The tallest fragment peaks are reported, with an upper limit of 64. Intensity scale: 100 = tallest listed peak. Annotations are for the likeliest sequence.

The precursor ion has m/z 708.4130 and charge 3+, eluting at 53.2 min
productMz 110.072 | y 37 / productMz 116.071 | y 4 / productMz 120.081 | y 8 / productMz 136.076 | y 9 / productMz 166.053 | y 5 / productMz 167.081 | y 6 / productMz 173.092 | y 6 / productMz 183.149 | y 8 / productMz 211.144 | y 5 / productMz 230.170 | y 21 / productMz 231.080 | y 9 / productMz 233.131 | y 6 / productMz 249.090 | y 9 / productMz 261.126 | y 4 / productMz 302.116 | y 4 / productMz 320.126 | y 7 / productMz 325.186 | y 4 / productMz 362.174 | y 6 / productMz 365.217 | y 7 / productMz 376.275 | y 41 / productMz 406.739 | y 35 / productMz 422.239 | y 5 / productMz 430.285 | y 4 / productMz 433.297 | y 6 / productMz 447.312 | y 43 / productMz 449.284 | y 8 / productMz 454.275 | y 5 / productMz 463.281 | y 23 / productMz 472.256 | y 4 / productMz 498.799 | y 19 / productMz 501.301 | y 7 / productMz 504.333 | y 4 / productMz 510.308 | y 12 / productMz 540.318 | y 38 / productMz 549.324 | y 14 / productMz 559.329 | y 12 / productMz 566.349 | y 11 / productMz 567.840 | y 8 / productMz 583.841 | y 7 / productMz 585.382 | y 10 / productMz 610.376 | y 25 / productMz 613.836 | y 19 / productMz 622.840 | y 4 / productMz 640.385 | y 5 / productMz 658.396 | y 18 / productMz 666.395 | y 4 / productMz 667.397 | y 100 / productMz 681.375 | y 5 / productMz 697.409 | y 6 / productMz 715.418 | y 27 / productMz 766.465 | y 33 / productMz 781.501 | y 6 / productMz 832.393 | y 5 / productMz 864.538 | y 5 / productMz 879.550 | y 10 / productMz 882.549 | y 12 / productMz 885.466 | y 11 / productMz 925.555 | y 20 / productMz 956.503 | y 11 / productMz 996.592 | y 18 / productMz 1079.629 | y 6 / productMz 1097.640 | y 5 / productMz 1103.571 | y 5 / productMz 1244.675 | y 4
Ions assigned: 667.397 y4, 447.312 y2, 376.275 y1, 766.465 y5, 715.418 b5, 610.376 y3, 230.170 whole tag, 925.555 b7, 996.592 b8, 658.396 b4, 559.329 b3, 879.550 y6, 249.090 internal TM[Oxidation], 136.076 Y immonium, 231.080 internal TM[Oxidation]-H2O, 183.149 internal PL-CO, 320.126 internal ATM[Oxidation], 173.092 internal AT, 697.409 b5-H2O, 362.174 internal TM[Oxidation]L, 1079.629 b9-H2O, 233.131 internal M[Oxidation]L-CO, 1097.640 b9, 640.385 b4-H2O, 211.144 internal PL, 261.126 internal M[Oxidation]L, 1244.675 b10, 430.285 b2, 302.116 internal ATM[Oxidation]-H2O
Top candidate: [TMT6plex]-SIEVGPLATM[Oxidation]LVGYAK[TMT6plex] (prob. 99%)
Modified residues: a TMT 6/10/11-plex tag on the N-terminus, oxidation on M10 and a TMT 6/10/11-plex tag on K16
Chemical formula: C91[13C]8H165N19[15N]2O27S
Monoisotopic mass: 2122.2114 Da
Share of listed intensity explained: 55%
Bond coverage: 13 of 15
Source protein: Periplasmic [NiFe] hydrogenase large subunit (DQK91_07035, A0A6P1ZIP9)
Residues: 369-384

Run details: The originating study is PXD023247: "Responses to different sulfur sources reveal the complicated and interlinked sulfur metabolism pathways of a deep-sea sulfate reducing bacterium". Derived from Oceanidesulfovibrio marinus. Sample details: run type: fraction series; strain: CS1; material: cells. Enzyme used for proteolysis: trypsin. Spectra from Q Exactive Plus, fragmentation method HCD.